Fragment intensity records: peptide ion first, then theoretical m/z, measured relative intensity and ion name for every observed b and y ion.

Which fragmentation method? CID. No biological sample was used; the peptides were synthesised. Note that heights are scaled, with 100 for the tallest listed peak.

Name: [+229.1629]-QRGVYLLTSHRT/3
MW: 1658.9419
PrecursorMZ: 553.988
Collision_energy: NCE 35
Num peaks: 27
257.669 4 b2 2+
276.167 1 y2
286.179 3 b3 2+
301.156 1 y5 2+
335.714 1 b4 2+
357.698 1 y6 2+
358.229 3 b1
413.226 5 y3
414.240 3 y7 2+
417.245 9 b5 2+
473.787 21 b6 2+
495.772 8 y8 2+
500.258 36 y4
514.330 100 b2
530.329 22 b7 2+
545.306 42 y9 2+
580.853 5 b8 2+
601.305 21 y5
624.369 9 b9 2+
651.867 1 y11 2+
692.899 8 b10 2+
714.389 18 y6
770.949 4 b11 2+
827.473 5 y7
833.483 3 b5
946.567 3 b6
1146.627 1 y10

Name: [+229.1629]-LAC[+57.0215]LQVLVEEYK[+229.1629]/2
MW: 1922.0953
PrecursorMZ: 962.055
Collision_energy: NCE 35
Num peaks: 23
343.254 18 b1
376.276 25 y1
414.291 20 b2
539.339 48 y2
574.322 41 b3
668.382 41 y3
687.406 33 b4
790.931 1 y11 2+
797.424 75 y4
815.465 100 b5
896.493 64 y5
914.533 85 b6
1009.577 88 y6
1027.617 78 b7
1108.645 52 y7
1126.686 60 b8
1236.704 42 y8
1255.728 40 b9
1349.788 26 y9
1384.771 35 b10
1509.818 30 y10
1547.834 17 b11
1580.856 40 y11

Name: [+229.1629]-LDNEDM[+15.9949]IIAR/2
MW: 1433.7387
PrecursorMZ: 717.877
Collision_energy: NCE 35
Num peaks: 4
458.281 50 b2
619.360 50 y5
816.394 100 b5
977.472 33 y8

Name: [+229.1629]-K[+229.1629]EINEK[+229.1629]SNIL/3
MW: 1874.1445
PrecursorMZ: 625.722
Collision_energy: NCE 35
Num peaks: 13
359.229 100 y3
402.263 13 y5 2+
472.302 27 b4 2+
523.806 13 y7 2+
715.453 27 b6 2+
716.471 20 b2
758.969 13 b7 2+
803.519 40 y5
815.990 53 b8 2+
829.555 7 b3
932.561 13 y6
1046.604 27 y7
1159.688 13 y8

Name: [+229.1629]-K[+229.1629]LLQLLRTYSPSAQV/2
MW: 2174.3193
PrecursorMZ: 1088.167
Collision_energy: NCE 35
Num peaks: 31
501.267 10 y5
587.428 19 b1
588.299 8 y6
662.466 6 b7 2+
700.512 13 b2
712.990 8 b8 2+
738.414 2 y13 2+
751.362 2 y7
794.956 11 y14 2+
813.596 13 b3
838.037 15 b10 2+
852.410 3 y8
886.564 8 b11 2+
930.080 21 b12 2+
941.655 19 b4
965.598 37 b13 2+
1008.511 16 y9
1029.627 100 b14 2+
1054.739 19 b5
1121.595 11 y10
1167.823 13 b6
1234.679 9 y11
1323.924 6 b7
1362.738 10 y12
1424.972 4 b8
1475.822 11 y13
1588.035 6 b9
1588.906 20 y14
1675.067 11 b10
1859.152 1 b12
1930.189 2 b13

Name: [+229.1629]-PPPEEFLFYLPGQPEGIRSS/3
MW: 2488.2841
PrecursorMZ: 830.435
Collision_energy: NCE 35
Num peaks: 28
349.183 9 y3
462.267 2 y4
514.262 26 y10 2+
519.289 4 y5
521.328 9 b3
570.804 15 y11 2+
648.331 6 y6
650.371 4 b4
652.336 11 y12 2+
725.870 19 y13 2+
745.384 62 y7
779.414 23 b5
782.412 21 y14 2+
855.946 4 y15 2+
873.442 11 y8
920.467 2 y16 2+
926.482 9 b6
930.464 6 y9
1027.517 100 y10
1033.515 6 y18 2+
1039.566 17 b7
1082.042 6 y19 2+
1140.601 11 y11
1149.112 2 b18 2+
1186.635 17 b8
1303.664 4 y12
1349.698 13 b9
1462.782 26 b10

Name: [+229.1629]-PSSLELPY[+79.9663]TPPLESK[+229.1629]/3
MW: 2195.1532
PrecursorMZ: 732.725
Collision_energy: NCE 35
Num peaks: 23
376.276 19 y1
401.747 3 y5 2+
414.255 3 b2
450.274 100 y6 2+
463.308 12 y2
501.287 10 b3
592.350 10 y3
614.371 4 b4
622.312 2 y8 2+
670.839 61 y9 2+
705.434 21 y4
743.414 8 b5
791.902 3 y11 2+
802.487 9 y5
848.444 1 y12 2+
856.498 62 b6
891.960 1 y13 2+
899.540 24 y6
935.476 1 y14 2+
1000.588 2 y7
1196.580 3 b8
1297.628 21 b9
1340.670 1 y9

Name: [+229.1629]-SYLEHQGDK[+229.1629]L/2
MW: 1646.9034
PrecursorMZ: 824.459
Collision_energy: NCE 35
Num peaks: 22
317.202 7 b1
463.766 2 y6 2+
480.266 15 b2
489.360 86 y2
494.258 2 b6 2+
528.288 3 y7 2+
584.830 2 y8 2+
593.350 30 b3
604.387 9 y3
661.408 53 y4
666.361 8 y9 2+
722.392 65 b4
758.912 77 b9 2+
789.467 27 y5
859.451 29 b5
926.526 45 y6
987.510 22 b6
1044.531 8 b7
1055.568 23 y7
1159.558 100 b8
1168.652 11 y8
1331.716 7 y9